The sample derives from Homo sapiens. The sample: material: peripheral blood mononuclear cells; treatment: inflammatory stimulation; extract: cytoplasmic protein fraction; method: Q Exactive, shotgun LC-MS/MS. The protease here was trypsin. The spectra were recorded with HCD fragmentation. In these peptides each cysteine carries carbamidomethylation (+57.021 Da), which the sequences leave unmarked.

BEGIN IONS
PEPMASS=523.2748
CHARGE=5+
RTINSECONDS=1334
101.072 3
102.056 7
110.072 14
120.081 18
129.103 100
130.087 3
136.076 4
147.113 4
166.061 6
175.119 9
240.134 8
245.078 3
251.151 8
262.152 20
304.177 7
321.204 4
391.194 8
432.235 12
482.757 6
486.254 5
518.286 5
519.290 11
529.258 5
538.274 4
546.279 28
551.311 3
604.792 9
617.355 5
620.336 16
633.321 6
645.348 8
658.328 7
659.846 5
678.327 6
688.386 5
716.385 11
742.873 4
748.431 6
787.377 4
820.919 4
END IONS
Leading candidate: RFQNVAKEGVKFDESEKTKESR (99%)
PTMs: none
Chemical formula: C112H182N34O38
Theoretical neutral mass: 2611.3354 Da
Share of listed intensity explained: 52%
Bond coverage: 14 of 21
Source protein: Endoplasmin (HSP90B1, P14625)
Organism: Homo sapiens
Residues the ladder does not order: R1-F2, K7-K11, D13-E14, S15-E16
Fragment ions:
- y1 +R, 175.119
- y2 +S, 262.152
- y3 +E, 391.194
- y4 +K, 519.290
- y5 +T, 620.336
- y6 +K, 748.431
- y8(2+) +SE, 482.757
- y10(2+) +DE, 604.792
- y11(2+) +F, 678.327
- b2 +RF, 304.177
- b3 +Q, 432.235
- b4 +N, 546.279
- b5 +V, 645.348
- b6 +A, 716.385
- y9-H2O(2+), 538.274
- a4, 518.286
- a5, 617.355
- a6, 688.386
- DE internal, 245.078
- imm. Q, 101.072
- imm. E, 102.056
- imm. F, 120.081